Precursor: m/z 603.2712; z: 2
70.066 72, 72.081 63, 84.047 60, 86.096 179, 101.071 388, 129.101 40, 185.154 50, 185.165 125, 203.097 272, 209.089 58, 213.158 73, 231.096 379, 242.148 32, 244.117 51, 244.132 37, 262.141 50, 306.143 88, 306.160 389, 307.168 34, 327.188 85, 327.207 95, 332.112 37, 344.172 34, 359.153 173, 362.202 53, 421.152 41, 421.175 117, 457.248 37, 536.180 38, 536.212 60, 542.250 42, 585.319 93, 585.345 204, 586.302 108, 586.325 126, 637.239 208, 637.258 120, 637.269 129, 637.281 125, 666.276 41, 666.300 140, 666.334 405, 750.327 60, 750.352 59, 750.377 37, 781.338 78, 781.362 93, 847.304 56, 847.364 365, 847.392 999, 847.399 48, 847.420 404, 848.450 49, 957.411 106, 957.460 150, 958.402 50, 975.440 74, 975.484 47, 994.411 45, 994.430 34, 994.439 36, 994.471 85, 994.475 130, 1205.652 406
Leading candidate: TEQPITDDMR
Estimated probability: 99%
Modifications: none; Elemental formula: C48H80N14O20S; Calculated monoisotopic mass: 1204.5394 Da; Explained intensity: 32%; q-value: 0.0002; From protein: CTP synthase (pyrG, A5VI26); Position in protein: 213-222; Taxon: Limosilactobacillus reuteri; Precursor neutral mass: 1204.528 Da; Order taken from the database: T1-E2, M9-R10
Ion assignments: 70.066: immonium P, 84.047: immonium E-H2O, 86.096: immonium L/I, 101.071: immonium Q, 203.097: a(2), 231.096: b(2), 306.160: y(2), 307.168: y(2)+i, 332.112: int(TDD), 359.153: b(3), 421.175: y(3), 536.212: y(4), 542.250: int(PITDD), 637.258: y(5), 750.352: y(6), 847.399: y(7), 957.460: y(8)-H2O, 958.402: y(8)-NH3, 975.440: y(8)

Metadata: Sample details: organism: Lactobacillus reuteri; strain: ATCC 23272; material: cell pellet; time: 60 h growth; medium: MRS broth, anaerobic. The digest was prepared with trypsin. Analysis was carried out on TripleTOF 5600.